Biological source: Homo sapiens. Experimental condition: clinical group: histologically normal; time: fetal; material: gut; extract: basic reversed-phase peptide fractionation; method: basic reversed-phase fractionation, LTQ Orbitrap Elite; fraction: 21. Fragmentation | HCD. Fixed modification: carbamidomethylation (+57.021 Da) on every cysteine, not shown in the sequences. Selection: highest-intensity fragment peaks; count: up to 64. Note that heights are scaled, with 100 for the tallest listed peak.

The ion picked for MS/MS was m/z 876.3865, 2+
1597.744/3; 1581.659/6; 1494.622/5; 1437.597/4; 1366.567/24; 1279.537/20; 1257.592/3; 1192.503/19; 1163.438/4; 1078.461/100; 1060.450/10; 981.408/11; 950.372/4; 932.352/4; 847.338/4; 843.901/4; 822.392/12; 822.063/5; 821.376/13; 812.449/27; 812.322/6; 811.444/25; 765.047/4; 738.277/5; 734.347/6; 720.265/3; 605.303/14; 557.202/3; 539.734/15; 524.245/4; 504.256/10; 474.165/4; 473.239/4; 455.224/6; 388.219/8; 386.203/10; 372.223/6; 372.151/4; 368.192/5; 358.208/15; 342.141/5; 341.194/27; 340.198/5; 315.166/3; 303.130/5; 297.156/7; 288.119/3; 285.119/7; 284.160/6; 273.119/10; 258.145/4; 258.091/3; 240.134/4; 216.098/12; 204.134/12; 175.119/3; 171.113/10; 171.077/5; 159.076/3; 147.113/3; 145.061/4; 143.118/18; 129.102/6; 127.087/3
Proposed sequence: GLSGASSNPCSETYHGK (confidence 99%)
Modified residues: only the fixed ones
Calculated mass: 1750.7581 Da
Error: +0.2 ppm
Bond coverage: 15 of 16
Protein's organism: Homo sapiens
Measured neutral mass: 1750.758 Da
Fragment annotation: 129.102 y1-H2O, 143.118 a2, 145.061 int SG, 147.113 y1, 159.076 int AS, 171.113 b2, 204.134 y2, 216.098 int SGA, 240.134 b3-H2O, 258.091 int PC, 258.145 b3, 297.156 b4-H2O, 303.130 int SGAS, 315.166 b4, 341.194 y3, 358.208 a5, 368.192 b5-H2O, 386.203 b5, 455.224 b6-H2O, 473.239 b6, 474.165 int PCSE, 504.256 y4, 539.734 y9++, 605.303 y5, 734.347 y6, 738.277 int PCSETY, 821.376 y7, 981.408 y8, 1060.450 y9-H2O, 1078.461 y9, 1192.503 y10, 1279.537 y11, 1366.567 y12, 1437.597 y13, 1494.622 y14, 1581.659 y15